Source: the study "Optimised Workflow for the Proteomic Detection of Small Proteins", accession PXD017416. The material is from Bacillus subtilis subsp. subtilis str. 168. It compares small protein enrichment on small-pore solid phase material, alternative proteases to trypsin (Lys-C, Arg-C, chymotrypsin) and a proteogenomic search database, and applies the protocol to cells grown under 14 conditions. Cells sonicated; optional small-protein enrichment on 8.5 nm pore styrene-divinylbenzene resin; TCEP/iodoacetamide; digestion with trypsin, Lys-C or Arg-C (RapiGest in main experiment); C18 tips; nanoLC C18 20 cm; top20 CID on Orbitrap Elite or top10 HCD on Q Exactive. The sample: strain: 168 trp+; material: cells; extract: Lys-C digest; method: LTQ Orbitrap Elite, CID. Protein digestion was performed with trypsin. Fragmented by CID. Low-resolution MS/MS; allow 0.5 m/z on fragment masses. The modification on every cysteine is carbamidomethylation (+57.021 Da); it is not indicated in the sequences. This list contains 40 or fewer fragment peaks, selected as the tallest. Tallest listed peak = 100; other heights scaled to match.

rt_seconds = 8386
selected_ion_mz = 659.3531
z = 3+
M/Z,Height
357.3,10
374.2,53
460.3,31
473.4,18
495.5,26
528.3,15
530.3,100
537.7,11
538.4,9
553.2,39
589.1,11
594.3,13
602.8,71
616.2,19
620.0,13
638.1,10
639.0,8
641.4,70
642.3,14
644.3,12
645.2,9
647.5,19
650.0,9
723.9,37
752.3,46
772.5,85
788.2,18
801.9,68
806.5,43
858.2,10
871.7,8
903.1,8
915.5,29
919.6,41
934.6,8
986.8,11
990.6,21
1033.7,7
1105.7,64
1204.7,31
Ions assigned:
- y3-NH3, 357.3
- y3, 374.2
- b7++, 460.3
- y4, 473.4
- y5, 530.3
- b9++, 553.2
- b10++ or y16+++, 602.8
- b12++, 723.9
- b13++, 752.3
- y7, 772.5
- b14++, 801.9
- b6, 806.5
- y8, 871.7
- y16++, 903.1
- b16++, 915.5
- b7, 919.6
- y9, 986.8
- b8, 990.6
- b9, 1105.7
- b10, 1204.7
Candidate: [Carbamyl]-QYERSVIADVLEGVNLK (prob. 85%); else none of these (prob. 15%)
PTMs: carbamylation on the N-terminus | Intensity explained: 72% | Bonds covered: 10 of 16 | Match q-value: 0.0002 | Source protein: Lipoate-protein ligase LplJ (lplJ, O07608) | Residues: 299-315 | Species: Bacillus subtilis | Precursor neutral mass: 1975.037 Da | Order not shown by the fragments: Y2-V6, L11-E12, N15-L16